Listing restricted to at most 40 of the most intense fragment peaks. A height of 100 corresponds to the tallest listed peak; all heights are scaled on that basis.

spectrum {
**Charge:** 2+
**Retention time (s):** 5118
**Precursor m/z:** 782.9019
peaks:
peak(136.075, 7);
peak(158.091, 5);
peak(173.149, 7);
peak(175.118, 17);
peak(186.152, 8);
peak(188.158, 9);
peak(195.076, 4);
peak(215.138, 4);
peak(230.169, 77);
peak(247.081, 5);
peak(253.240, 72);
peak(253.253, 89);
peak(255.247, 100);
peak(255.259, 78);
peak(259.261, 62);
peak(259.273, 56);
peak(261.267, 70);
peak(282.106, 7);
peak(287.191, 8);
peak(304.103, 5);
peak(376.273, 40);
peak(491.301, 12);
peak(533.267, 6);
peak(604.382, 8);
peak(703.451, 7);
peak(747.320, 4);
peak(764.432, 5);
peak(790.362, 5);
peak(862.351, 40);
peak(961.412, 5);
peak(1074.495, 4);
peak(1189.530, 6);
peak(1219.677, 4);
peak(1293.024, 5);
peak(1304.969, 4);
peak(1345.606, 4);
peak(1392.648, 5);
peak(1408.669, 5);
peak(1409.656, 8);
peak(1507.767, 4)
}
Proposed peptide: [+229.1629]-GNC[+57.0215]GEDVIDK[+229.1629]
Estimated probability: 0.99
Modified residues: a TMT 6/10/11-plex tag on the N-terminus, carbamidomethylation on C3 and a TMT 6/10/11-plex tag on K10 | Monoisotopic mass: 1563.7969 Da | Mass error: -4.9 ppm | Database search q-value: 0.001 | From protein: tRNA pseudouridine38-40 synthase (MGAL_10B017831, A0A8B6DHX1) | Residues: 11-20 | Species: Mytilus galloprovincialis | Measured neutral mass: 1563.789 Da | Order not shown by the fragments: N2-E5
Identified fragments:
230.169: cleaved tag
287.191: b1
376.273: y1
491.301: y2
533.267: a3
604.382: y3
703.451: y4
747.320: b5
862.351: b6
961.412: b7
1074.495: b8
1189.530: b9

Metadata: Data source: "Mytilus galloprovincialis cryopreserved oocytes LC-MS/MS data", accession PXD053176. The sample derives from Mytilus galloprovincialis. The sample: material: oocytes; multiplexed conditions: seawater control, DMSO 1.5 M, ethylene glycol 1.5 M, each cryoprotectant with flash freezing or monitored slow freezing; fraction: 1. Proteins were digested with trypsin. MS/MS acquired on LTQ Orbitrap Elite.